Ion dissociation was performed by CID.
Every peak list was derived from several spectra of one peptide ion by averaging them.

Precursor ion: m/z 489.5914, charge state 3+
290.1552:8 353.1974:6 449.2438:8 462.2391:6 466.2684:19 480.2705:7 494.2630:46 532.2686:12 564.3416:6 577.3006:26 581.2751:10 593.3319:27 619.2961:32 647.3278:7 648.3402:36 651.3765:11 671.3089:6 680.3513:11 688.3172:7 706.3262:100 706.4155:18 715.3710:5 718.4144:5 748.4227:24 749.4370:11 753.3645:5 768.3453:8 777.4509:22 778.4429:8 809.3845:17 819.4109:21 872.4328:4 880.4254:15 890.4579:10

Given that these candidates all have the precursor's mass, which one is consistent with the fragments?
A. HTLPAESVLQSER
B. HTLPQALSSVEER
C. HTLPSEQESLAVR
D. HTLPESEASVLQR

Answer: B
Matching the b and y ions to the spectrum gives 1 for A, 8 for B, 1 for C and 1 for D.

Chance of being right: 0.99
Peak identities: 449.2438 b4, 532.2686 y4, 577.3006 b5, 619.2961 y5, 648.3402 b6, 688.3172 y6-H2O, 706.3262 y6, 819.4109 y7, 872.4328 y8-H2O, 890.4579 y8